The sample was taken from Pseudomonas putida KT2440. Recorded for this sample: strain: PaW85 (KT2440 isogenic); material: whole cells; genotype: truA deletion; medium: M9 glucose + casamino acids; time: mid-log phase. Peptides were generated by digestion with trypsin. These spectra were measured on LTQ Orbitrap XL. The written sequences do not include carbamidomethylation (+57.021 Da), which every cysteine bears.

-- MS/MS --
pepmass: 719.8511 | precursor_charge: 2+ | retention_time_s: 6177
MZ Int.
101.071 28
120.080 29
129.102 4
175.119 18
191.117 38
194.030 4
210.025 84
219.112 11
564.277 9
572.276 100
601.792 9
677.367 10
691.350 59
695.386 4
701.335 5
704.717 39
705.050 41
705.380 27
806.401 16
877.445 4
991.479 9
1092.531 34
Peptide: AFQTNAELMNTAK [50%]; else AFQTNAEIMNTAK [50%]
The I/L forms fit the peaks equally well.
Neutral mass: 1437.688 Da
Interpreted peaks (top candidate): 191.117: a2, 1092.531: y10, 120.080: imm F, 101.071: imm Q, 806.401: y7, 219.112: b2, 677.367: y6, 991.479: y9, 601.792: y11-18(2+), 564.277: y5, 877.445: y8, 129.102: y1-18